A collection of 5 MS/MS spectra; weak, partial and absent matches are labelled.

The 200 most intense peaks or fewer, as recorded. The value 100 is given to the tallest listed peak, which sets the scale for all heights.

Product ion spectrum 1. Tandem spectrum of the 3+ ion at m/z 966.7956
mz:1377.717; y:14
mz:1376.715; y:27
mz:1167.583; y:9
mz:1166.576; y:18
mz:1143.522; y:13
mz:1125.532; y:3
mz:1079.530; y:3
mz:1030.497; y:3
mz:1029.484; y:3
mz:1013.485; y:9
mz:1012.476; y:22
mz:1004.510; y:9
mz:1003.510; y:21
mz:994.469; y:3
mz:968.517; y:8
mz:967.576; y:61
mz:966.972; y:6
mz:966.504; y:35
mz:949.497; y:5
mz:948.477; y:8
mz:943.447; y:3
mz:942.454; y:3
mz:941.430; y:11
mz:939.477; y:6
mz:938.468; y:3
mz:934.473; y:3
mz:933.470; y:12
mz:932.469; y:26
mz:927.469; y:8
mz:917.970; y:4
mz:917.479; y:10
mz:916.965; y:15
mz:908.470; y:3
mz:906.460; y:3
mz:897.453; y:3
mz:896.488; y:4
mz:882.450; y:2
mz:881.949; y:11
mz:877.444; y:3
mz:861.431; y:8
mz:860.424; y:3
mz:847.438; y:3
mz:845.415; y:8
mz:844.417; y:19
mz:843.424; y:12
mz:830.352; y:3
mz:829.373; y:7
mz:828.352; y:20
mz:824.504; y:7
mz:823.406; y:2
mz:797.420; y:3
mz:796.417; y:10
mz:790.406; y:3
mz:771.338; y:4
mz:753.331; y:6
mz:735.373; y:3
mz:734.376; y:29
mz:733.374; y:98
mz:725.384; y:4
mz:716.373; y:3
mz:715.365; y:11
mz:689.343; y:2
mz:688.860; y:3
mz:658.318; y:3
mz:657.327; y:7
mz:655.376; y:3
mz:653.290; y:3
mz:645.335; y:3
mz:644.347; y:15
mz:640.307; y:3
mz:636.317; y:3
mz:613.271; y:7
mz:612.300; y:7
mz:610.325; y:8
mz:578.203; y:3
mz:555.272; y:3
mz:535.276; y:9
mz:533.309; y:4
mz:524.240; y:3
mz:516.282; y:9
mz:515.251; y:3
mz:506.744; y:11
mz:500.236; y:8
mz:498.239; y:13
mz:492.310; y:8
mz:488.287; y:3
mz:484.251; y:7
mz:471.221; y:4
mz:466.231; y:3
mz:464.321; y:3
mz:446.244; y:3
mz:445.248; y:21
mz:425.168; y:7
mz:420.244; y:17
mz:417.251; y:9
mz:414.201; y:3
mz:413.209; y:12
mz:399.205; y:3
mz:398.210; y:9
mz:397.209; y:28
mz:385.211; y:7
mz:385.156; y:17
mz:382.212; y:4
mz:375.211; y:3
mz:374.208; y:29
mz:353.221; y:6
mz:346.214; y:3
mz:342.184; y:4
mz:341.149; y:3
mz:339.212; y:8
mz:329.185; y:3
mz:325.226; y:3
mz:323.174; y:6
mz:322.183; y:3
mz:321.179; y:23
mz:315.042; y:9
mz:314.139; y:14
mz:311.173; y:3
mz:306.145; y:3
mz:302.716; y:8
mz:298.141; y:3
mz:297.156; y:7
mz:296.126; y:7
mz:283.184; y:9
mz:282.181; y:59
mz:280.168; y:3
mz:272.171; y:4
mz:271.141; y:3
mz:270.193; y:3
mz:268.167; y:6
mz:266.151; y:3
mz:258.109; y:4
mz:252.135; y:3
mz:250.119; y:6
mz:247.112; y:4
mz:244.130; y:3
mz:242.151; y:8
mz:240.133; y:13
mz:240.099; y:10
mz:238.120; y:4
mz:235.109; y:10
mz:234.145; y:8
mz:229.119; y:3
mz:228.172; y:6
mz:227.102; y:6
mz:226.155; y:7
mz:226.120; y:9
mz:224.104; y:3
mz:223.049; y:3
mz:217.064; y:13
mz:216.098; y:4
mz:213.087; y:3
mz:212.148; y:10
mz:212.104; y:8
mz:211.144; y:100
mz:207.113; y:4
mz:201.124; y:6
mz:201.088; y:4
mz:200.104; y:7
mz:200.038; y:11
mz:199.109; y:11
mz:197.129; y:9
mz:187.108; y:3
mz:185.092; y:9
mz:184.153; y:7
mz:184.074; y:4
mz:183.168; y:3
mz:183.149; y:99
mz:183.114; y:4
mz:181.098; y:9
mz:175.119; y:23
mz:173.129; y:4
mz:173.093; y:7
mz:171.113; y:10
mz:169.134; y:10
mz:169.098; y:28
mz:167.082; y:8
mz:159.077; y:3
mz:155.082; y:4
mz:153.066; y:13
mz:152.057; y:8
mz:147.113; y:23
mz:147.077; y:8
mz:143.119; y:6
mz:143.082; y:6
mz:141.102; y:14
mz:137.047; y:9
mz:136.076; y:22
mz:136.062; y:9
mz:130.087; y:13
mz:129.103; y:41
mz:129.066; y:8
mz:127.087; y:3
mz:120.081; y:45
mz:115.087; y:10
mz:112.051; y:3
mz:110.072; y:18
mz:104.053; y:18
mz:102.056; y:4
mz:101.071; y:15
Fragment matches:
- y1, 147.113
- y2, 234.145
- y3, 321.179
- y4, 420.244
- y5, 535.276
- y6, 636.317
- y7, 733.374
- y8, 861.431
- y9, 932.469
- y10, 1003.510
- y11, 1166.576
- y13, 1376.715
- y13++, 688.860
- b2, 315.042
- y1-H2O, 129.103
- y1-NH3, 130.087
- y7-H2O, 715.365
- y8-H2O, 843.424
- y8-NH3, 844.417
- b2-H3PO4, 217.064
- b4-H3PO4, 385.156
- b5-H3PO4, 498.239
- b5-H2O, 578.203
- b6-H3PO4, 613.271
- b8-H3PO4, 771.338
- b9-H3PO4, 828.352
- b10-H3PO4, 941.430
- b11-H3PO4, 1012.476
- b12-H3PO4, 1143.522
- internal-SAG, 216.098
- internal-AGL, 242.151
- internal-AAQ, 271.141
- internal-PAL, 282.181
- internal-AQP, 297.156
- internal-YAA, 306.145
- internal-SAGL, 329.185
- internal-MPL, 342.184
- internal-PLY, 374.208
- internal-PALD, 397.209
- internal-APLY, 445.248
- internal-PTDVS, 500.236
- internal-PLYAA, 516.282
- immonium Q, 101.071
- immonium M, 104.053
- immonium Y, 136.076
- internal-PAL isotope, 283.184
- y3 isotope, 322.183
- internal-PLY isotope, 375.211
- internal-PALD isotope, 398.210
- y7-H2O isotope, 716.373
- y7 isotope, 734.376
- y7 2nd isotope, 735.373
- y8-NH3 isotope, 845.415
- y9 isotope, 933.470
- y9 2nd isotope, 934.473
- y10 isotope, 1004.510
- b11-H3PO4 isotope, 1013.485
- y11 isotope, 1167.583
- y13 isotope, 1377.717
Best candidate: S(+79.97)M(+15.99)PALDSAGLAMPLAPLYAAQPTDVSSK (prob. 95%)
Modified residues: phosphorylation on S1 and oxidation on M2; Taxon: Neurospora crassa

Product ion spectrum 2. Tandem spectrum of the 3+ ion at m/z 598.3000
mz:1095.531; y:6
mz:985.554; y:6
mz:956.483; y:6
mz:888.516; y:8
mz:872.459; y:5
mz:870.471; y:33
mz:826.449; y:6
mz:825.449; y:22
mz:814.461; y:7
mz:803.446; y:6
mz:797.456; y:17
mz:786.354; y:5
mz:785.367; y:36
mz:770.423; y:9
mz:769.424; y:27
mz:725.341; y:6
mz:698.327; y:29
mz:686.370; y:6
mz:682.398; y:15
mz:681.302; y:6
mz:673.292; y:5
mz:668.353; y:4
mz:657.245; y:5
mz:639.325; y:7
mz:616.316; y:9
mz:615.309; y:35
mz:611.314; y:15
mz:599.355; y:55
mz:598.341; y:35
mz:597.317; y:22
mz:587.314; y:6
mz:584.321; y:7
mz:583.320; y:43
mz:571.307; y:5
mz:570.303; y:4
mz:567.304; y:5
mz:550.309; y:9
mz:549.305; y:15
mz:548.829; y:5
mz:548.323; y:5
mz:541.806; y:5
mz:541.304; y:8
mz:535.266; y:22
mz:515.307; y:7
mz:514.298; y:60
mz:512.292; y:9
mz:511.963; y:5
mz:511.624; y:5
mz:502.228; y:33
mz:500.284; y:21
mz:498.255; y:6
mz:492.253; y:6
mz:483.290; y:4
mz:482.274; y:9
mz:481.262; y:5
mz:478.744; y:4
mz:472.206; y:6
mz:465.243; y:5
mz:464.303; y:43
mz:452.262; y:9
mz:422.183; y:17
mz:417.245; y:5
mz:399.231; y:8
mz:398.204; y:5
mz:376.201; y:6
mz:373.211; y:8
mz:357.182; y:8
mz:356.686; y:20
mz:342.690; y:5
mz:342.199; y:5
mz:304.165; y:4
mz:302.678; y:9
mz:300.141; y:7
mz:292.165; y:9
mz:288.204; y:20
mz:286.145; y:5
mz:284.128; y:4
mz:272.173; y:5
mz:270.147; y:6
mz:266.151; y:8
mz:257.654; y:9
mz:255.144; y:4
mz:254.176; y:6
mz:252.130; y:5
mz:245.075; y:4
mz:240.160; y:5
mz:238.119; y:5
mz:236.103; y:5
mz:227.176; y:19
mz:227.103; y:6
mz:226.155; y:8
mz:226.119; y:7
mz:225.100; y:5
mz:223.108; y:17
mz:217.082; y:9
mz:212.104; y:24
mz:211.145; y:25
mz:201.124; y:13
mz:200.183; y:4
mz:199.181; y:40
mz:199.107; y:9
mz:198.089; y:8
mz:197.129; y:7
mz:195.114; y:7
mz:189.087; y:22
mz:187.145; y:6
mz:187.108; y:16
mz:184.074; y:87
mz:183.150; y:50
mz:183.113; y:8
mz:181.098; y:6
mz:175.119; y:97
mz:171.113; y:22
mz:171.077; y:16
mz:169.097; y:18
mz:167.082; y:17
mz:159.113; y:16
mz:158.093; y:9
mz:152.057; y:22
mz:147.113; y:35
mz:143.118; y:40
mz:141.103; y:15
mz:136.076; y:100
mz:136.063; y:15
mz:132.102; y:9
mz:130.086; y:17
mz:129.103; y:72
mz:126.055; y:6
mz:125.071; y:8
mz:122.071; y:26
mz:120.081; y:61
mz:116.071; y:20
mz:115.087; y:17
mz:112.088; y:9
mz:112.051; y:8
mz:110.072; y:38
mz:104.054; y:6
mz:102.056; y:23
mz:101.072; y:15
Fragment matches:
- y1, 175.119
- y2, 304.165
- y3, 417.245
- y4, 514.298
- y4++, 257.654
- y5, 681.302
- b2, 217.082
- b4, 502.228
- b5, 615.309
- b6++, 356.686
- b7, 825.449
- y1-NH3, 158.093
- y3-H2O, 399.231
- y5-H3PO4, 583.320
- y5-H3PO4++, 292.165
- y6-H3PO4, 682.398
- y7-H3PO4, 769.424
- y8-H3PO4, 870.471
- b9-H2O++, 498.255
- a2, 189.087
- a5, 587.314
- a7, 797.456
- immonium E, 102.056
- immonium R-NH3, 112.088
- y5-H3PO4 isotope, 584.321
- b5 isotope, 616.316
- y7-H3PO4 isotope, 770.423
- b7 isotope, 826.449
Best candidate: SEERIPLTSVS(+79.97)PIER (prob. 98%)
Modified residues: phosphorylation on S11; Taxon: Neurospora crassa

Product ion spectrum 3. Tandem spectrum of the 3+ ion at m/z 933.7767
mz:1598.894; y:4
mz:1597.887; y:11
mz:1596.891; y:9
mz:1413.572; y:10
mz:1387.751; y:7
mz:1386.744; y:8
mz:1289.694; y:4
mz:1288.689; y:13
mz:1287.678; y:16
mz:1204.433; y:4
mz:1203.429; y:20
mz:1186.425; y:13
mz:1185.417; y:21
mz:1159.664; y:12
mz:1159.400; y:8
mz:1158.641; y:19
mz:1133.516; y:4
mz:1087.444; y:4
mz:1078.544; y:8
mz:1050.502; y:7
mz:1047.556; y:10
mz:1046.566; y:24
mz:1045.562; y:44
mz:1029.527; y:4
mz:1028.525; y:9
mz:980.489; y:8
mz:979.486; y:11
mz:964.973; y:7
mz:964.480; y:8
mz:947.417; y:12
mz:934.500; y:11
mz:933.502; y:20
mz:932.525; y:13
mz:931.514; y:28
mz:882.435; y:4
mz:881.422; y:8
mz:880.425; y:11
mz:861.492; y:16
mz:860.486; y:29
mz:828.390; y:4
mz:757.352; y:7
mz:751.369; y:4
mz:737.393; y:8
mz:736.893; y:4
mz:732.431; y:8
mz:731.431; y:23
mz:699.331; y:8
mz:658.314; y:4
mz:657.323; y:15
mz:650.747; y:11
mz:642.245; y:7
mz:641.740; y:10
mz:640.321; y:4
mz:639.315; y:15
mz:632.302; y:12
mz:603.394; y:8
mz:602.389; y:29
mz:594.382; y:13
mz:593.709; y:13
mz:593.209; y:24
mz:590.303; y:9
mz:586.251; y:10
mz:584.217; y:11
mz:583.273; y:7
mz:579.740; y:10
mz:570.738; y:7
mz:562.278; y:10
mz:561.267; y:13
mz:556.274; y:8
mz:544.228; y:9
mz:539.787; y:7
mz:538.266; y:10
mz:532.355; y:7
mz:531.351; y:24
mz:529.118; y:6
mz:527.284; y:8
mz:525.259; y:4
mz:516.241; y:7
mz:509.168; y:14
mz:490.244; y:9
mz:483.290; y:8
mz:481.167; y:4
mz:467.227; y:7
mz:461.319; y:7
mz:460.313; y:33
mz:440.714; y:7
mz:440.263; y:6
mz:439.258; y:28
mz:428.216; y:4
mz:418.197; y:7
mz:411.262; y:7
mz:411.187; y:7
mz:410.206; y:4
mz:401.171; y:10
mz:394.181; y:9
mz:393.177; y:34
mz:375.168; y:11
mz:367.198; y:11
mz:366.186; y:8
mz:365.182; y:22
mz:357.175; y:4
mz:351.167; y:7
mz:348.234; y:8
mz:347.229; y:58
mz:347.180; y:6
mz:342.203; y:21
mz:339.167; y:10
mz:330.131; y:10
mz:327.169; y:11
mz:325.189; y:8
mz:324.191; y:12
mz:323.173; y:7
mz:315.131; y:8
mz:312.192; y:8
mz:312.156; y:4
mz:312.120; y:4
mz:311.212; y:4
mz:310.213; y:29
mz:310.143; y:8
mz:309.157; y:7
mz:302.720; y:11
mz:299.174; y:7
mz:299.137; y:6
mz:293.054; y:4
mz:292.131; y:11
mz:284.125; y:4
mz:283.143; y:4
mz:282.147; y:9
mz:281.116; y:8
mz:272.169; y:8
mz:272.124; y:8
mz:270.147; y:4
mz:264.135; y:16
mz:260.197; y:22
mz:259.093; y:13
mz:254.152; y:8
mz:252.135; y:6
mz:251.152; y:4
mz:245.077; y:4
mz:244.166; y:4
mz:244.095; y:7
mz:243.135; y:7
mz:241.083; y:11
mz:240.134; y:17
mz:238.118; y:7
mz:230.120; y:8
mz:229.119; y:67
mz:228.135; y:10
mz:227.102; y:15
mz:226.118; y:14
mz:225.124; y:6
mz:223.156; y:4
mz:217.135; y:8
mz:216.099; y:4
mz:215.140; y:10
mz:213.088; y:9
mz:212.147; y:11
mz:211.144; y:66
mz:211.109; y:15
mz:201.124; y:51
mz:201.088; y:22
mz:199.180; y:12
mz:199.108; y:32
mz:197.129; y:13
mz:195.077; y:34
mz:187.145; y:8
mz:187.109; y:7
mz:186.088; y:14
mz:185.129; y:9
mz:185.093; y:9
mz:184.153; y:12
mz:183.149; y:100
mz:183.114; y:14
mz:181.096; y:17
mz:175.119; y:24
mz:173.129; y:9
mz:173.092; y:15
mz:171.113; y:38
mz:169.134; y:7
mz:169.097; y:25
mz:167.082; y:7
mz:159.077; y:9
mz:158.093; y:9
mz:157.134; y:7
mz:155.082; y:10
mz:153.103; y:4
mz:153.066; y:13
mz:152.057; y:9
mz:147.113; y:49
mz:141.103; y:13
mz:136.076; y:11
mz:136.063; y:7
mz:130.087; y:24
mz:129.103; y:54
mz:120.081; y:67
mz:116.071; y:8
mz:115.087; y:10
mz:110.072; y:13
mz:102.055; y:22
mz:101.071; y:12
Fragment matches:
- y1, 147.113
- y2, 260.197
- y3, 347.229
- y4, 460.313
- y5, 531.351
- y6, 602.389
- y7, 731.431
- y9, 931.514
- y10, 1045.562
- y11, 1158.641
- y12, 1287.678
- y13, 1386.744
- y15, 1596.891
- b12, 1203.429
- b14, 1413.572
- y1-H2O, 129.103
- y1-NH3, 130.087
- y10-NH3, 1028.525
- b12-H2O, 1185.417
- internal-ASG, 216.099
- internal-PAA, 240.134
- internal-ATP-H2O, 252.135
- internal-ATP, 270.147
- internal-EAA, 272.124
- internal-LNA, 299.174
- internal-PIV, 310.213
- internal-AEE-H2O, 312.120
- internal-TPI, 312.192
- internal-NAE, 315.131
- internal-IVE-H2O, 324.191
- internal-PAAS, 327.169
- internal-AEE, 330.131
- internal-ELN-H2O, 339.167
- internal-IVE, 342.203
- internal-ELN, 357.175
- internal-TPIV, 411.262
- internal-ELNA, 428.216
- internal-PIVE, 439.258
- immonium E, 102.055
- y3 isotope, 348.234
- internal-PIVE isotope, 440.263
- y4 isotope, 461.319
- y5 isotope, 532.355
- y6 isotope, 603.394
- y7 isotope, 732.431
- y9 isotope, 932.525
- y10-NH3 isotope, 1029.527
- y10 isotope, 1046.566
- b12-H2O isotope, 1186.425
- b12 isotope, 1204.433
- y12 isotope, 1288.689
- y12 2nd isotope, 1289.694
- y13 isotope, 1387.751
- y15 isotope, 1597.887
- y15 2nd isotope, 1598.894
Best candidate: ST(+79.97)PT(+79.97)PAASGTATPIVELNAEEAALSLK (prob. 20%) / STPT(+79.97)PAAS(+79.97)GTATPIVELNAEEAALSLK (prob. 15%) / S(+79.97)TPT(+79.97)PAASGTATPIVELNAEEAALSLK (prob. 10%) / S(+79.97)T(+79.97)PTPAASGTATPIVELNAEEAALSLK (prob. 10%) / none of these (prob. 45%)

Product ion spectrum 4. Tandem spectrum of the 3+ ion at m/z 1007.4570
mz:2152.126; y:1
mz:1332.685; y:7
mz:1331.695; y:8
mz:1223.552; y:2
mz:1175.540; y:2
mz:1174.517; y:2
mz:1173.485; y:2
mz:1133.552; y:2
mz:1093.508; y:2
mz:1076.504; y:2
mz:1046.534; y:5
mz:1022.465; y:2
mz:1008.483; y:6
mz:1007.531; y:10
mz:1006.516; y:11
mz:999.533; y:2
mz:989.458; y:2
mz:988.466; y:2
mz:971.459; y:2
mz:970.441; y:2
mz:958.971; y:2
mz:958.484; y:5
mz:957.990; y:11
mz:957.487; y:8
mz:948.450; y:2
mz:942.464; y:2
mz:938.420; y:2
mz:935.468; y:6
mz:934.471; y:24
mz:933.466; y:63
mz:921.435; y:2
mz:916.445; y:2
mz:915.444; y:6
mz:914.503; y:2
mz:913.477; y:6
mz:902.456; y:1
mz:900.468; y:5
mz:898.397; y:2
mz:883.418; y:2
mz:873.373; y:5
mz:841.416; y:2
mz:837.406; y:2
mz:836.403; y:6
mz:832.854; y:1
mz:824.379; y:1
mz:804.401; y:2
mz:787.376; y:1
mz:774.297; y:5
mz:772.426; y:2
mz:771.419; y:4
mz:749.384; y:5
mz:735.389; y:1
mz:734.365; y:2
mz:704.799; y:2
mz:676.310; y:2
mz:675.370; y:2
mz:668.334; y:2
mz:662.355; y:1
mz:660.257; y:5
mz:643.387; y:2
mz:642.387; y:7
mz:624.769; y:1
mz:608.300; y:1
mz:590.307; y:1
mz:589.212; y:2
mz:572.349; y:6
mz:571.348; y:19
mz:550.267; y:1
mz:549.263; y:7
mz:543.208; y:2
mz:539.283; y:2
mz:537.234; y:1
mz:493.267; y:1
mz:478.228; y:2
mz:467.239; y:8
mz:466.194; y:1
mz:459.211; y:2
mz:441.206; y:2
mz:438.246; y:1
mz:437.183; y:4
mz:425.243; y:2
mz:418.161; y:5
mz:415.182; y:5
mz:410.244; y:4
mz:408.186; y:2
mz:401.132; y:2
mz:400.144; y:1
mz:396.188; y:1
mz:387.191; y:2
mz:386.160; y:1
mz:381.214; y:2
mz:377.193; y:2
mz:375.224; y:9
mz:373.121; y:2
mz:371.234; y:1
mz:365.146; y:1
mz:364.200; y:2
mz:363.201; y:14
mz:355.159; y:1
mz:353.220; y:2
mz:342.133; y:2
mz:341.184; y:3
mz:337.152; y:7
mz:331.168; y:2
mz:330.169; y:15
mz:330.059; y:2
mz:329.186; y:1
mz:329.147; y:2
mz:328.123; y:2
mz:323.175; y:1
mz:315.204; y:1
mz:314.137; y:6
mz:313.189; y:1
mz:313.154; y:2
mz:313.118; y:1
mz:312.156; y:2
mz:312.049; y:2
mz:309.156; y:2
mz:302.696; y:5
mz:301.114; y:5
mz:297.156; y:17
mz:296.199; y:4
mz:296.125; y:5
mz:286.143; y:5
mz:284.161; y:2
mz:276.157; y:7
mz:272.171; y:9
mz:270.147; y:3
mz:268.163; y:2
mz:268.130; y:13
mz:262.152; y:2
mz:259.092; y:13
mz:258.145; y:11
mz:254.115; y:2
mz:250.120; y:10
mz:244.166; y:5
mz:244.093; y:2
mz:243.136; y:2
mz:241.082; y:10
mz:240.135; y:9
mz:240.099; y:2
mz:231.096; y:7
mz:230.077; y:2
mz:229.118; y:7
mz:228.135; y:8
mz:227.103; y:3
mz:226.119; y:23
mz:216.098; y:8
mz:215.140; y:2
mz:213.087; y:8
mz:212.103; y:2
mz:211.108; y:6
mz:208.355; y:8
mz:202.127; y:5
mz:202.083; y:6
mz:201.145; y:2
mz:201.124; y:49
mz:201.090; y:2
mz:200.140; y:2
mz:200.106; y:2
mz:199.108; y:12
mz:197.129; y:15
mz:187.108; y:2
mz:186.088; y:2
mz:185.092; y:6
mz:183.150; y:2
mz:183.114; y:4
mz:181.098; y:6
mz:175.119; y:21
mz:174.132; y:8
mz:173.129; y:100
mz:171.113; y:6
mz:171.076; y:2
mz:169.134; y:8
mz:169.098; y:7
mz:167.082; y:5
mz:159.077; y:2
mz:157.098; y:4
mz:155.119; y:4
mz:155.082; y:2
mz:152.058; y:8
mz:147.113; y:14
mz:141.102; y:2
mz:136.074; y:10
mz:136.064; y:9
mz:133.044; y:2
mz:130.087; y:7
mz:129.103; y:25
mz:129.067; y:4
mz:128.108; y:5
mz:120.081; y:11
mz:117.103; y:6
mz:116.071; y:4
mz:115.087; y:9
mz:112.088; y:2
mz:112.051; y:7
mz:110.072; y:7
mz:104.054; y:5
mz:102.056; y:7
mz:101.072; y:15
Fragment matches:
- y1, 175.119
- y2, 262.152
- y3, 363.201
- y4, 478.228
- y5, 549.263
- y6, 662.355
- y7, 749.384
- y8, 836.403
- y9, 933.466
- y9++, 467.239
- y10, 1046.534
- y13, 1331.695
- b5, 589.212
- b6, 660.257
- b7, 774.297
- b8, 873.373
- b8++, 437.183
- b11, 1173.485
- y9-H2O, 915.444
- b4-H3PO4, 377.193
- b7-H3PO4, 676.310
- b10-NH3++, 543.208
- immonium H, 110.072
- immonium R-NH3, 112.088
- y5 isotope, 550.267
- y8 isotope, 837.406
- y9-H2O isotope, 916.445
- y9 isotope, 934.471
- y9 2nd isotope, 935.468
Best candidate: HGS(+79.97)LNANVNDAVTNSDPTSIPSSLADTSR (prob. 90%)
Modified residues: phosphorylation on S3; Taxon: Neurospora crassa

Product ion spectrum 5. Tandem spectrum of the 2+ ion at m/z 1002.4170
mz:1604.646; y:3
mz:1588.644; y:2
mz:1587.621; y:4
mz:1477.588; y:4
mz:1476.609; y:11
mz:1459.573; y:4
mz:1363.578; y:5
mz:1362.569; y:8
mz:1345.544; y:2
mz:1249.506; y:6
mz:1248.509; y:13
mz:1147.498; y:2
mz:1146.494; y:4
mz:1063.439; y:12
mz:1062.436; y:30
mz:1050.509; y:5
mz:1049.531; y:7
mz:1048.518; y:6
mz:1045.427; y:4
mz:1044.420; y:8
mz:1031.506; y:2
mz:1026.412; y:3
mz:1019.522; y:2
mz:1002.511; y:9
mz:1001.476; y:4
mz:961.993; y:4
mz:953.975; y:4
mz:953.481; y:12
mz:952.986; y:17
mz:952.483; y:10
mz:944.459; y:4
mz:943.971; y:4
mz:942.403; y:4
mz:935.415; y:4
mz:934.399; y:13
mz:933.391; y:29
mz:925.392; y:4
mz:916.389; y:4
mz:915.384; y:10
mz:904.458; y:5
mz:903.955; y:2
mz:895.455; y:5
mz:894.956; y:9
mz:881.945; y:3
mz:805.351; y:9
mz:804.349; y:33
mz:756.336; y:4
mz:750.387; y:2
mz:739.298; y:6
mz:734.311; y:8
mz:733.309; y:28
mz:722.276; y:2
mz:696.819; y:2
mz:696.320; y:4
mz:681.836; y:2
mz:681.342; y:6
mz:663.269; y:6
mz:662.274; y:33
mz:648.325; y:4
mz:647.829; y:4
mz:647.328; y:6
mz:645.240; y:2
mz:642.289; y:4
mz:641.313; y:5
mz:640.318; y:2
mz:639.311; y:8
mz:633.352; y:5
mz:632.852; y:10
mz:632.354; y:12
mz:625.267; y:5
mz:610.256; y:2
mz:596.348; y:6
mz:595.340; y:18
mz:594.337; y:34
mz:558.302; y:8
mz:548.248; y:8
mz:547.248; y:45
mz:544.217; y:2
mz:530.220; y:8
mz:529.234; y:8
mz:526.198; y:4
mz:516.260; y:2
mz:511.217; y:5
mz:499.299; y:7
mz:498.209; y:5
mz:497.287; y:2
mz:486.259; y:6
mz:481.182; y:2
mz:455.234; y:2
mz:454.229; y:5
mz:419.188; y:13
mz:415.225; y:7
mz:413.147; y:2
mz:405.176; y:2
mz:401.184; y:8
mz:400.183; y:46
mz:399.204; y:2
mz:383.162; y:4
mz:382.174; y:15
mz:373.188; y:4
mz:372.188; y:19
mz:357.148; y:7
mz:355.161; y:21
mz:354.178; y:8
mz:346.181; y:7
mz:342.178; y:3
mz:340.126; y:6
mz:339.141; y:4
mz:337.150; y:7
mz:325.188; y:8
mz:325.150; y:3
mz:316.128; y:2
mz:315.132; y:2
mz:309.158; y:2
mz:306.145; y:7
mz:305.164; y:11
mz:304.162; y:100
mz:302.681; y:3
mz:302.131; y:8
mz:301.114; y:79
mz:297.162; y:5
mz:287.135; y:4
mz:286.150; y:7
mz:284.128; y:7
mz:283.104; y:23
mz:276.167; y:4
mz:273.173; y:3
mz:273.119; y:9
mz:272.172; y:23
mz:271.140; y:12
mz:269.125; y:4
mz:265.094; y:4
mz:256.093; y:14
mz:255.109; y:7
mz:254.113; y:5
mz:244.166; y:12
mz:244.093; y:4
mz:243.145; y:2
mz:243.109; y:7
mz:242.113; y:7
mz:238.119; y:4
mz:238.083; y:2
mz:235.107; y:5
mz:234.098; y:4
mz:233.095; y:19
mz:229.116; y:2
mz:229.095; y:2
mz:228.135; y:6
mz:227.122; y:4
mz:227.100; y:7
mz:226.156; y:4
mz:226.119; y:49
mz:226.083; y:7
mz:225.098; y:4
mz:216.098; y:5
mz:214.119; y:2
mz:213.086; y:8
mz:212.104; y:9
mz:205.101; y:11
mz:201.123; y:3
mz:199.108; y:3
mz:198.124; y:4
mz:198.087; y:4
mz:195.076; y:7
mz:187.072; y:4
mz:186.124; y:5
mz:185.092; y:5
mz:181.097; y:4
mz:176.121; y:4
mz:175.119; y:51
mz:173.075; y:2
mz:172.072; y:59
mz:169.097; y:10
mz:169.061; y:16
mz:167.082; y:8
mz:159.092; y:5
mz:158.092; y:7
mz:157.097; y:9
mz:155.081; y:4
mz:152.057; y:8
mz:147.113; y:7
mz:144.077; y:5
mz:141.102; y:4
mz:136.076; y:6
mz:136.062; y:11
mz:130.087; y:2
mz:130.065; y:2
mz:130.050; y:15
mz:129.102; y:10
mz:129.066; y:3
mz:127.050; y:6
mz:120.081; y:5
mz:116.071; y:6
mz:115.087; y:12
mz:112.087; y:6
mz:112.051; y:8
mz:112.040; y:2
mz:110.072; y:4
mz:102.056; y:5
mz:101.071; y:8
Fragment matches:
- y1, 175.119
- y2, 304.162
- y3, 419.188
- y4, 547.248
- y5, 662.274
- y6, 733.309
- y7, 804.349
- y8, 933.391
- y9, 1062.436
- y10, 1248.509
- y11, 1362.569
- y12, 1476.609
- y13, 1604.646
- b1, 130.050
- b2, 187.072
- b3, 301.114
- b4, 400.183
- b6, 642.289
- b8, 942.403
- y1-NH3, 158.092
- y2-H2O, 286.150
- y2-NH3, 287.135
- y4-H2O, 529.234
- y4-NH3, 530.220
- y8-H2O, 915.384
- y9-H2O, 1044.420
- y12-NH3, 1459.573
- y13-NH3, 1587.621
- b2-H2O, 169.061
- b3-H2O, 283.104
- b4-H2O, 382.174
- b5-NH3, 511.217
- b7-NH3, 739.298
- a1, 102.056
- a3, 273.119
- a4, 372.188
- internal-GN-CO, 144.077
- internal-GN, 172.072
- internal-NV-CO, 186.124
- internal-NV, 214.119
- internal-DQ-CO, 216.098
- internal-VQ, 228.135
- internal-NN, 229.095
- internal-QN, 243.109
- internal-DQ, 244.093
- internal-GNV, 271.140
- internal-ADQ, 315.132
- internal-WE, 316.128
- internal-NVQ, 342.178
- internal-NNWE, 544.217
- immonium Q, 101.071
- immonium R-NH3, 112.087
- immonium W, 159.092
- internal-GN isotope, 173.075
- y1 isotope, 176.121
- y2 isotope, 305.164
- a4 isotope, 373.188
- b4 isotope, 401.184
- y4 isotope, 548.248
- y6 isotope, 734.311
- y7 isotope, 805.351
- y8-H2O isotope, 916.389
- y8 isotope, 934.399
- y9-H2O isotope, 1045.427
- y9 isotope, 1063.439
- y10 isotope, 1249.506
- y11 isotope, 1363.578
Best candidate: (+42.01)-SGNVQNNWEEAADQDER (prob. 99%)
Modified residues: acetylation on the N-terminus; Taxon: Neurospora crassa

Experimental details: Taxonomy: Neurospora crassa. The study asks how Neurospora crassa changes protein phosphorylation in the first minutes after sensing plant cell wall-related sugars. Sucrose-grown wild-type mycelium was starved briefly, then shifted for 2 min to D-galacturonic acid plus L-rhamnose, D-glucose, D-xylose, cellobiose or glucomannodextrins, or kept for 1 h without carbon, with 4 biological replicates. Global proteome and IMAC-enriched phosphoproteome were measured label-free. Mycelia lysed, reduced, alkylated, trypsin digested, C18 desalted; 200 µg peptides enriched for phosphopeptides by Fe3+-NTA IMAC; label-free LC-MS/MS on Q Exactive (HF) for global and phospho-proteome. Protease used: trypsin.